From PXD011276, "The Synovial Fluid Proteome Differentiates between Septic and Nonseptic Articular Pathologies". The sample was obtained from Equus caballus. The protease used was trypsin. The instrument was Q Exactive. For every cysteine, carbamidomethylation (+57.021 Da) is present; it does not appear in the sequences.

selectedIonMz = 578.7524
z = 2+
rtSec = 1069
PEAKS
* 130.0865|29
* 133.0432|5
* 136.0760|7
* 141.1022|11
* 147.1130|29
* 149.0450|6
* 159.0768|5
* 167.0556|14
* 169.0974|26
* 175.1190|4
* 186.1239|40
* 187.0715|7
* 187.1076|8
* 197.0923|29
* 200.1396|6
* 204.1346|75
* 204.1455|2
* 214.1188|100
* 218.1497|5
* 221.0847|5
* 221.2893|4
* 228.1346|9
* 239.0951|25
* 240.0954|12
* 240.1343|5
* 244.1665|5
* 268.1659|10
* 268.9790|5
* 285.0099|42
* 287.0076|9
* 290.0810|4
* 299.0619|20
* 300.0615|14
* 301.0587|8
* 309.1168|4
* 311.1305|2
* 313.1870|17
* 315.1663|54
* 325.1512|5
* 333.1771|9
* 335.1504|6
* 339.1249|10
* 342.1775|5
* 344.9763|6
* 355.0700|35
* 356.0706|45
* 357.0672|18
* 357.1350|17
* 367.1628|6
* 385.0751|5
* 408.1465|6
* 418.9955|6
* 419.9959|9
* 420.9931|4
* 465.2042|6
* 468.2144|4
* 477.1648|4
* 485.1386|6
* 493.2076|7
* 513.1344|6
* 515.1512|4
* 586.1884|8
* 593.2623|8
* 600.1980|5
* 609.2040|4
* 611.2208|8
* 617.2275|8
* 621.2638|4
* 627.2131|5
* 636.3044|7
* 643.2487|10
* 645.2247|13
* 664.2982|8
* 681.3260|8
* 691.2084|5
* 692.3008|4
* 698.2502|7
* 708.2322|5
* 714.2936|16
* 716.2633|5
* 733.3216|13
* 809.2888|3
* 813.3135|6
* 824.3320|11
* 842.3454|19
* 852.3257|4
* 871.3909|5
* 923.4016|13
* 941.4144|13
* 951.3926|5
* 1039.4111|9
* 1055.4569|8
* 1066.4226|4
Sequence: unidentified